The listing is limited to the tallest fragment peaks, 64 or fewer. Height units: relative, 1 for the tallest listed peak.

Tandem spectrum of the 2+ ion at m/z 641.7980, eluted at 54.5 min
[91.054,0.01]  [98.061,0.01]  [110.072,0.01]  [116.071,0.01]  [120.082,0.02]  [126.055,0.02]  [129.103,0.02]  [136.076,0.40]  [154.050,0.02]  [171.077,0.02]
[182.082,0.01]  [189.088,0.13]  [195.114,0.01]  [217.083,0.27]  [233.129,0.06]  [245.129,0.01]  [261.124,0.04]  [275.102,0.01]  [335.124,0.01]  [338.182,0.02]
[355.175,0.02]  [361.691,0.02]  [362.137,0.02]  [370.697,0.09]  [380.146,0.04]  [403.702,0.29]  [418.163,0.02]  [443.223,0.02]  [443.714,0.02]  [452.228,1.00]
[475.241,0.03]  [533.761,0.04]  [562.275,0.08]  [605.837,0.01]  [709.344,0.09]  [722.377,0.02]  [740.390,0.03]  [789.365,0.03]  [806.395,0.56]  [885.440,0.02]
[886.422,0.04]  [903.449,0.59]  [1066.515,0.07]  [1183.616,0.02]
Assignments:
182.082,y1+
338.182,y2+
475.241,y3+
562.275,y4+
709.344,y5+
355.175,y5++
806.395,y6+
403.702,y6++
903.449,y7+
452.228,y7++
1066.515,y8+
533.761,y8++
217.083,b2+
380.146,b3+
789.365,y6-NH3+
885.440,y7-H2O+
886.422,y7-NH3+
443.223,y7-H2O++
443.714,y7-NH3++
362.137,b3-H2O+
189.088,a2+
195.114,PP internal
233.129,YP-CO internal
245.129,PF internal
261.124,YP internal
722.377,PPFSHR internal
110.072,imm. H
120.082,imm. F
136.076,imm. Y
Proposed peptide: SEYPPFSHRY (secure, 99%)
Formula: C60H79N15O17
Cleavages seen: 8 of 9
Protein: Store-operated calcium entry-associated regulatory factor (SARAF, Q96BY9)
Position in protein: 205-214
Observed mass: 1281.581 Da

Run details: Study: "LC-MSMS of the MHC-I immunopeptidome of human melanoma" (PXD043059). Organism: Homo sapiens. Experimental condition: extract: MHC class I immunoprecipitated peptides. The spectra come from peptides that were not subjected to protease digestion. Data acquired on orbitrap.